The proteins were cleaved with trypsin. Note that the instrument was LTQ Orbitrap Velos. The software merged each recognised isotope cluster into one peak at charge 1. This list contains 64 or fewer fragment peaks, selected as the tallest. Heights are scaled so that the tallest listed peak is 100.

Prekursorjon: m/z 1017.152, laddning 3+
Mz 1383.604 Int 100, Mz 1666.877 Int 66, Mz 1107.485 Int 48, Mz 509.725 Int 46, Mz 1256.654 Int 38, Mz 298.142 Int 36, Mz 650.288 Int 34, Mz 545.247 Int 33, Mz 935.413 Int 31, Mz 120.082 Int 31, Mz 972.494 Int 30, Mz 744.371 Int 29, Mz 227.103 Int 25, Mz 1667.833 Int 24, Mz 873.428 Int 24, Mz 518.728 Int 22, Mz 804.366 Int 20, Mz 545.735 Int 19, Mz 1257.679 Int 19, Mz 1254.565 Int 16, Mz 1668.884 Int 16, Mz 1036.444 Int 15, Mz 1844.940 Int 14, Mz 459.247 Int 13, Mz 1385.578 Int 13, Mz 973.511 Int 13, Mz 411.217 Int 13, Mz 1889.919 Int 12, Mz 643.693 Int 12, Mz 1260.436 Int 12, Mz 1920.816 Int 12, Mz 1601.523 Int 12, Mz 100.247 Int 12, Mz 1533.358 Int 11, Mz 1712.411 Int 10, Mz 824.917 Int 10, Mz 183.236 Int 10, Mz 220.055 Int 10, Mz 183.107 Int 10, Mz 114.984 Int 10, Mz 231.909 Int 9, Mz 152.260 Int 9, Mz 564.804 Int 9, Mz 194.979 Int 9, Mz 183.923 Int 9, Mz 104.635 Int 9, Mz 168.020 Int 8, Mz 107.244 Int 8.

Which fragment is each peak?
459.247  y3
744.371  y6
873.428  y7
972.494  y8
1256.654  y11
1666.877  y15
650.288  b3
804.366  b5
935.413  b6
1036.444  b7
1107.485  b8
1254.565  b9
1383.604  b10
824.917  y15-H2O++
227.103  int EP
298.142  int PEA
120.082  F immonium

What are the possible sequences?
(tmt)-MC(pam)DPGMTAFEPEALGNLVEGLDFHR [99%]

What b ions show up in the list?
b3, b5, b6, b7, b8, b9 and b10.

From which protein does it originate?
Calcium/calmodulin-dependent protein kinase type II subunit alpha (Camk2a, P11798), residues 372 to 396.